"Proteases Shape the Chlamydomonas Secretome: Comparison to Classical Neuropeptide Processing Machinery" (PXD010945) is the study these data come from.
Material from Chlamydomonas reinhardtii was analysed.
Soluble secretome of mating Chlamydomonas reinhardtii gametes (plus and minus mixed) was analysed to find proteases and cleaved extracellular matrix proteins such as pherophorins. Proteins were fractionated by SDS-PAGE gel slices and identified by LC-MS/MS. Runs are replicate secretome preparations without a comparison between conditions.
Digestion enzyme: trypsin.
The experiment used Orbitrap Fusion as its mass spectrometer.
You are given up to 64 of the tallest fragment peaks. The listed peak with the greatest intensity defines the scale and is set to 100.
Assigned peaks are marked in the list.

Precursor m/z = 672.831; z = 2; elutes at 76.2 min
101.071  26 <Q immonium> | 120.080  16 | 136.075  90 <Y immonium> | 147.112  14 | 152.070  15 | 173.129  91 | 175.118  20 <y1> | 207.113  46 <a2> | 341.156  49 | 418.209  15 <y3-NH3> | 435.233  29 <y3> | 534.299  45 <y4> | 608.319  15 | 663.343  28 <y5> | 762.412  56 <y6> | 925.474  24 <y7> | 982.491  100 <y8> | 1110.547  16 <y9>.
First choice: YAQGYVEVPYR, almost certain, 99%
Modifications: none
Molecular formula: C63H89N15O18
Theoretical neutral mass: 1343.6510 Da
Matched intensity: 71%
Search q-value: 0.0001
Precursor neutral mass: 1343.647 Da
Order taken from the database: Y1-A2, P9-Y10